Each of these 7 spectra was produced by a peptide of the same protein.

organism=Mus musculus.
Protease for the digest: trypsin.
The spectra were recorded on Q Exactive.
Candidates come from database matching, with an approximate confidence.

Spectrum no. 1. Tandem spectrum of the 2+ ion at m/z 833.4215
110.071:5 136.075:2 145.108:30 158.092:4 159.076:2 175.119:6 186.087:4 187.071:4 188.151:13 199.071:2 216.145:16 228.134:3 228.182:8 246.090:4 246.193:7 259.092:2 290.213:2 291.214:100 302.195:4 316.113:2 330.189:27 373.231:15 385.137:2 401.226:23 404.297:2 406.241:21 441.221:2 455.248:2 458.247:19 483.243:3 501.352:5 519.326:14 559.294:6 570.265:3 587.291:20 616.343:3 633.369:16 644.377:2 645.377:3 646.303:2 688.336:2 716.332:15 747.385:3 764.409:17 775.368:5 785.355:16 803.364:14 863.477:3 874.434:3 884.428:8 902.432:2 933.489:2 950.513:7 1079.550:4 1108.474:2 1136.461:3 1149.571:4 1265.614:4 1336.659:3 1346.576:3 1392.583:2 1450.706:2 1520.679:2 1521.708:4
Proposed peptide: [+144.1021]-ANAGEESVMNLDK[+144.1021]
Match confidence: 99%
Other possibilities: none
Annotation: 145.108 [tag ion], 158.092 [int. NA-CO], 159.076 [int. GE-CO], 186.087 [int. NA], 187.071 [int. GE], 188.151 [a1], 216.145 [b1], 228.134 [int. NL], 246.090 [int. MN], 259.092 [int. EE], 291.214 [y1], 302.195 [a2], 316.113 [int. GEE], 330.189 [b2], 373.231 [a3], 401.226 [b3], 406.241 [y2], 441.221 [b4-NH3], 458.247 [b4], 519.326 [y3], 559.294 [a5], 570.265 [b5-NH3], 587.291 [b5], 616.343 [y4-NH3], 633.369 [y4], 688.336 [a6], 716.332 [b6], 747.385 [y5-NH3], 764.409 [y5], 775.368 [a7], 785.355 [b7-H2O], 803.364 [b7], 863.477 [y6], 874.434 [a8], 884.428 [b8-H2O], 902.432 [b8], 933.489 [y7-NH3], 950.513 [y7], 1079.550 [y8], 1265.614 [y10], 1336.659 [y11], 1450.706 [y12]

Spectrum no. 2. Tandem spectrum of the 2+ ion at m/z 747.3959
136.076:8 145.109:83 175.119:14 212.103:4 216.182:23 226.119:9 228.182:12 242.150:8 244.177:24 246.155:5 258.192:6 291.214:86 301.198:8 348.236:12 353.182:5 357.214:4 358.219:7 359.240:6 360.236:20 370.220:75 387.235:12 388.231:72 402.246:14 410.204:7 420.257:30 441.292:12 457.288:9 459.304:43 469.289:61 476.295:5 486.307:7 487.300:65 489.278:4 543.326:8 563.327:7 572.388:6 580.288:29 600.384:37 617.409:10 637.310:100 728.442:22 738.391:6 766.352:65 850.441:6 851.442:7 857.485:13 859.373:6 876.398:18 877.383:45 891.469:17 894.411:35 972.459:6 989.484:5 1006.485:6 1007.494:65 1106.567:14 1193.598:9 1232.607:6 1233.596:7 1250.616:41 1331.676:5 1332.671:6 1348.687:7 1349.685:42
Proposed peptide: [+144.1021]-VGSVLQEGC[+57.0215]EK[+144.1021]
Match confidence: 99%
Other possibilities: none
Annotation: 145.109 [tag ion], 216.182 [a1], 242.150 [int. LQ], 244.177 [b1], 291.214 [y1], 301.198 [b2], 357.214 [int. GSVL], 360.236 [a3], 370.220 [b3-H2O], 388.231 [b3], 402.246 [y2-H2O], 420.257 [y2], 459.304 [a4], 469.289 [b4-H2O], 487.300 [b4], 572.388 [a5], 580.288 [y3], 600.384 [b5], 637.310 [y4], 728.442 [b6], 738.391 [p-H2O++], 766.352 [y5], 857.485 [b7], 876.398 [y6-H2O], 877.383 [y6-NH3], 894.411 [y6], 989.484 [y7-H2O], 1007.494 [y7], 1106.567 [y8], 1193.598 [y9], 1232.607 [y10-H2O], 1233.596 [y10-NH3], 1250.616 [y10]

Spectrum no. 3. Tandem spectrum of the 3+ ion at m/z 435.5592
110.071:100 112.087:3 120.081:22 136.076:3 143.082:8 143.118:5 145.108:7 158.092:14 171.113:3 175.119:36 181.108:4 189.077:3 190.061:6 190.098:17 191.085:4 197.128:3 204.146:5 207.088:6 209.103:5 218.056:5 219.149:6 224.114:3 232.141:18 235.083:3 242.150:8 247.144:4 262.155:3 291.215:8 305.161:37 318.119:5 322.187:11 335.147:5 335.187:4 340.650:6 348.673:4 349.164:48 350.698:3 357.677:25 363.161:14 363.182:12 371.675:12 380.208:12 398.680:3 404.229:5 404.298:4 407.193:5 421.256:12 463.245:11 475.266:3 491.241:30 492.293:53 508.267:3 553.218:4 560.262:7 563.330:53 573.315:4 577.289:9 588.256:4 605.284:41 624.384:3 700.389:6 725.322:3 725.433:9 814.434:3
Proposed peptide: [+144.1021]-SMQNHAAVFR
Match confidence: 99%
Other possibilities: none
Annotation: 110.071 [H immonium], 112.087 [R-NH3 immonium], 120.081 [F immonium], 143.082 [int. AA], 143.118 [int. AV-CO], 145.108 [tag ion], 158.092 [y1-NH3], 171.113 [int. AV], 175.119 [y1], 181.108 [int. HA-CO], 204.146 [a1], 209.103 [int. HA], 219.149 [int. VF-CO], 232.141 [b1], 242.150 [int. AAV], 247.144 [int. VF], 305.161 [y2-NH3], 322.187 [y2], 335.187 [a2], 350.698 [y6++], 363.161 [b5-NH3++], 363.182 [b2], 371.675 [b5++], 398.680 [b6-NH3++], 404.229 [y3-NH3], 407.193 [b6++], 421.256 [y3], 463.245 [a3], 475.266 [y4-NH3], 491.241 [b3], 492.293 [y4], 563.330 [y5], 577.289 [a4], 588.256 [b4-NH3], 605.284 [b4], 700.389 [y6], 725.322 [b5-NH3], 814.434 [y7]

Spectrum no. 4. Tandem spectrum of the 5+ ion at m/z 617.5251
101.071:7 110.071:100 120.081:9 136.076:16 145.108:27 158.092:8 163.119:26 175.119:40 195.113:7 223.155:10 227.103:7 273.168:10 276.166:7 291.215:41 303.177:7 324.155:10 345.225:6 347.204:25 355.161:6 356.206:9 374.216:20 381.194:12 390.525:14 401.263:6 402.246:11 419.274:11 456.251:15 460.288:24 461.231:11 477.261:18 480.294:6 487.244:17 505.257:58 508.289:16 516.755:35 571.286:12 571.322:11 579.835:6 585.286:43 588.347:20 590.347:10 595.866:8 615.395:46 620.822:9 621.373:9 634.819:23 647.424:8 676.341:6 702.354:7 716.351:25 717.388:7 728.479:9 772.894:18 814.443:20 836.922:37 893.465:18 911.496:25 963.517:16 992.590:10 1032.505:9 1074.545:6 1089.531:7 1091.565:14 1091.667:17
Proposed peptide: [+144.1021]-GC[+57.0215]GPEK[+144.1021]DHVYLQLHHLPPEQLATR
Match confidence: 99%
Other possibilities: none
Annotation: 101.071 [Q immonium], 110.071 [H immonium], 136.076 [Y immonium], 145.108 [tag ion], 158.092 [y1-NH3], 175.119 [y1], 195.113 [int. PP], 227.103 [int. PE], 276.166 [y2], 324.155 [int. PPE], 347.204 [y3], 355.161 [int. PEQ], 390.525 [b8+++], 402.246 [int. EK[+144.1021]], 456.251 [y8++], 460.288 [y4], 516.755 [b7++], 571.322 [y5-NH3], 585.286 [b8++], 588.347 [y5], 634.819 [b9++], 716.351 [b10++], 717.388 [y6], 772.894 [b11++], 814.443 [y7], 836.922 [b12++], 893.465 [b13++], 911.496 [y8], 1032.505 [b7]

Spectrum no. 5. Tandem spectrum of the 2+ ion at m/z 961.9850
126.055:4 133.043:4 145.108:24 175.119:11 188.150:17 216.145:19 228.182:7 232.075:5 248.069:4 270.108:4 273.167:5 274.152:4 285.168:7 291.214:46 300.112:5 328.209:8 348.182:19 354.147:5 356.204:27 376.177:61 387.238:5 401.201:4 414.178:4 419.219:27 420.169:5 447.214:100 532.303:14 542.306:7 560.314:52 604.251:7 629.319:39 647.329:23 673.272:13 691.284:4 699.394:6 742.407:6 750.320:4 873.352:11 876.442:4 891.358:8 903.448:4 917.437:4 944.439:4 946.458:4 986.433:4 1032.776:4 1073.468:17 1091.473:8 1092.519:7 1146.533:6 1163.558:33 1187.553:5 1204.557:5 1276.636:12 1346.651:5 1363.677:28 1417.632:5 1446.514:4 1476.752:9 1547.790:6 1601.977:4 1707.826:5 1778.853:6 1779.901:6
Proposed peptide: [+144.1021]-AC[+57.0215]ALSIAESC[+57.0215]RPGDK[+144.1021]
Match confidence: 99%
Other possibilities: none
Annotation: 133.043 [C(cam) immonium], 145.108 [tag ion], 188.150 [a1], 216.145 [b1], 232.075 [int. C[+57.0215]A], 248.069 [int. SC[+57.0215]], 270.108 [int. PGD], 291.214 [y1], 348.182 [a2], 376.177 [b2], 401.201 [int. SIAE], 419.219 [a3], 447.214 [b3], 542.306 [y4-H2O], 560.314 [y4], 629.319 [b5-H2O], 647.329 [b5], 699.394 [y5-NH3], 742.407 [b6-H2O], 876.442 [y6], 946.458 [y7-NH3], 1092.519 [y8], 1146.533 [y9-NH3], 1163.558 [y9], 1276.636 [y10], 1476.752 [y12], 1547.790 [y13], 1707.826 [y14]

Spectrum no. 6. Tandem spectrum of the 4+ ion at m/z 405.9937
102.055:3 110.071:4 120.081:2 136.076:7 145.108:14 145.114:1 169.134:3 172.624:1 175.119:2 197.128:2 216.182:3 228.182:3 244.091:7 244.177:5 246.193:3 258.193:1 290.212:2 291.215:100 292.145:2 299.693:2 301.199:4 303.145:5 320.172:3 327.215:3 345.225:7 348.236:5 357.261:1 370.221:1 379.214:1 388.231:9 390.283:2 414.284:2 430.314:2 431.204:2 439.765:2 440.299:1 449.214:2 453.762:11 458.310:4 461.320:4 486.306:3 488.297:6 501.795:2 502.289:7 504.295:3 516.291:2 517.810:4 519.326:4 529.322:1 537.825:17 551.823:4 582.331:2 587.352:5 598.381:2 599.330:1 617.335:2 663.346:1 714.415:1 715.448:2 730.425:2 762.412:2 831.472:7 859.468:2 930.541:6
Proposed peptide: [+144.1021]-VTLEYRPVIDK[+144.1021]
Match confidence: 99%
Other possibilities: none
Annotation: 102.055 [E immonium], 136.076 [Y immonium], 145.108 [tag ion], 169.134 [int. PV-CO], 197.128 [int. PV], 216.182 [a1], 244.177 [b1], 291.215 [y1], 320.172 [int. YR], 327.215 [b2-H2O], 345.225 [b2], 388.231 [y2-H2O], 430.314 [a3], 431.204 [int. EYR-H2O], 440.299 [b3-H2O], 449.214 [int. EYR], 453.762 [b6++], 458.310 [b3], 502.289 [b7++], 516.291 [int. YRPV], 517.810 [y7++], 519.326 [y3], 551.823 [b8++], 582.331 [y8++], 587.352 [b4], 715.448 [y5]

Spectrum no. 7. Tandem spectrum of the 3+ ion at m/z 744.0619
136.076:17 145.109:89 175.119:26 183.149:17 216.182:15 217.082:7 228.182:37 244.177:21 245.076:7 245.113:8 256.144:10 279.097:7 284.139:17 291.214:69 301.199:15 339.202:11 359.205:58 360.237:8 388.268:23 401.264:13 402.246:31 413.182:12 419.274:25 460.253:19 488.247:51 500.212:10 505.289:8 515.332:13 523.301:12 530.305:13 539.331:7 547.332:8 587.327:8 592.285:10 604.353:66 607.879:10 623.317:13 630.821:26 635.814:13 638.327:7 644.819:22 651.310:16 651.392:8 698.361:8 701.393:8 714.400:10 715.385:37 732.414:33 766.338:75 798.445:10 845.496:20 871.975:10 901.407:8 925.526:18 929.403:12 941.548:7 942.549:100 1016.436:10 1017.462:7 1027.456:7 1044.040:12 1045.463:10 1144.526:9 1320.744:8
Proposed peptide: [+144.1021]-VDEYDYSK[+144.1021]PIQGQQK[+144.1021]
Match confidence: 99%
Other possibilities: none
Annotation: 136.076 [Y immonium], 145.109 [tag ion], 216.182 [a1], 217.082 [int. DE-CO], 244.177 [b1], 245.076 [int. DE], 279.097 [int. YD], 291.214 [y1], 339.202 [int. PIQ], 359.205 [b2], 360.237 [int. SK[+144.1021]], 401.264 [y2-H2O], 402.246 [y2-NH3], 419.274 [y2], 460.253 [a3], 488.247 [b3], 505.289 [int. YSK[+144.1021]-H2O], 523.301 [int. YSK[+144.1021]], 530.305 [y3-NH3], 547.332 [y3], 587.327 [y4-NH3], 604.353 [y4], 607.879 [y8++], 623.317 [a4], 635.814 [b8-H2O++], 638.327 [int. DYSK[+144.1021]], 644.819 [b8++], 651.310 [b4], 651.392 [y9++], 715.385 [y5-NH3], 732.414 [y5], 766.338 [b5], 845.496 [y6], 871.975 [y12++], 901.407 [a6], 925.526 [y7-NH3], 929.403 [b6], 942.549 [y7], 1016.436 [b7]

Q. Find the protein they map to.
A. Succinate dehydrogenase [ubiquinone] flavoprotein subunit, mitochondrial (Sdha, Q8K2B3).

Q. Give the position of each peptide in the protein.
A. GCGPEKDHVYLQLHHLPPEQLATR (356-379), ACALSIAESCRPGDK (466-480), ANAGEESVMNLDK (486-498), SMQNHAAVFR (518-527), VGSVLQEGCEK (528-538), VDEYDYSKPIQGQQK (601-615), VTLEYRPVIDK (637-647).

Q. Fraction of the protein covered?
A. 15%, that is 99 of 664 residues.